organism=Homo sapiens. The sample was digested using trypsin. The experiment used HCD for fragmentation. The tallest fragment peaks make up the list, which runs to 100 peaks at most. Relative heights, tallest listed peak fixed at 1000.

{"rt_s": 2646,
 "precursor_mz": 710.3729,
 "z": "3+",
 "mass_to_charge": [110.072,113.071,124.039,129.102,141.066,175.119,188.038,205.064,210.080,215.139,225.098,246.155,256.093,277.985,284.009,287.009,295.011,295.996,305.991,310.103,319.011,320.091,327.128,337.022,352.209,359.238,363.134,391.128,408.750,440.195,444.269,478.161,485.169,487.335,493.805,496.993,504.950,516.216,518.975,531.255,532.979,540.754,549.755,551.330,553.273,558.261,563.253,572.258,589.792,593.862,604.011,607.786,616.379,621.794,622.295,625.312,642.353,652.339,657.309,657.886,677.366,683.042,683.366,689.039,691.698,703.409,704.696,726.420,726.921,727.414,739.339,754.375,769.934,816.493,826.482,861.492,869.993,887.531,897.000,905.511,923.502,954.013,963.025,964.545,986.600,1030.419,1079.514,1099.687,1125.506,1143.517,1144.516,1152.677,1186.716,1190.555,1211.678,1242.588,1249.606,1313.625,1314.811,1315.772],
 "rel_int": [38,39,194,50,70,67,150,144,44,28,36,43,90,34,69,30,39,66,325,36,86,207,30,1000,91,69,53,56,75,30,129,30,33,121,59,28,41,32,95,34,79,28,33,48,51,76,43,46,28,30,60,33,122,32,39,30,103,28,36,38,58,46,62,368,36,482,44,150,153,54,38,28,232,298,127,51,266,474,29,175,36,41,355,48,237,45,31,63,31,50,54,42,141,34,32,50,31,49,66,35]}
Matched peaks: [(175.119, "y1"), (246.155, "y2"), (359.238, "y3"), (487.335, "y4"), (616.379, "y5"), (703.409, "y6"), (352.209, "y6^2+"), (816.493, "y7"), (408.750, "y7^2+"), (887.531, "y8"), (444.269, "y8^2+"), (986.600, "y9"), (493.805, "y9^2+"), (1099.687, "y10"), (1186.716, "y11"), (593.862, "y11^2+"), (657.886, "y12^2+"), (726.420, "y13^2+"), (769.934, "y14^2+"), (826.482, "y15^2+"), (869.993, "y16^2+"), (905.511, "y17^2+"), (604.011, "y17^3+"), (963.025, "y18^2+"), (642.353, "y18^3+"), (205.064, "b2"), (320.091, "b3"), (391.128, "b4"), (478.161, "b5"), (1030.419, "b10"), (1143.517, "b11"), (572.258, "b11^2+"), (1242.588, "b12"), (621.794, "b12^2+"), (1313.625, "b13"), (657.309, "b13^2+"), (897.000, "y17-17^2+"), (954.013, "y18-18^2+"), (141.066, "b2-64"), (256.093, "b3-64"), (327.128, "b4-64"), (1079.514, "b11-64"), (1125.506, "b11-18"), (563.253, "b11-18^2+"), (363.134, "a4"), (689.039, "prec-64^3+"), (704.696, "prec-17^3+"), (225.098, "int(SH)"), (110.072, "H immonium"), (622.295, "b12^2+ isotope"), (726.921, "y13^2+ isotope"), (1144.516, "b11 isotope")]
Suggested sequence: GM[Oxidation]DASLSHQSLVALSEKLAR, probability 99%
Modifications: oxidation on M2 | Formula: C89H153N27O31S | Explained intensity: 62% | Bonds covered: 18 of 19 | Protein match: HAUS augmin-like complex subunit 1 (HAUS1, Q96CS2) | Protein positions: 207-226 | Taxon: Homo sapiens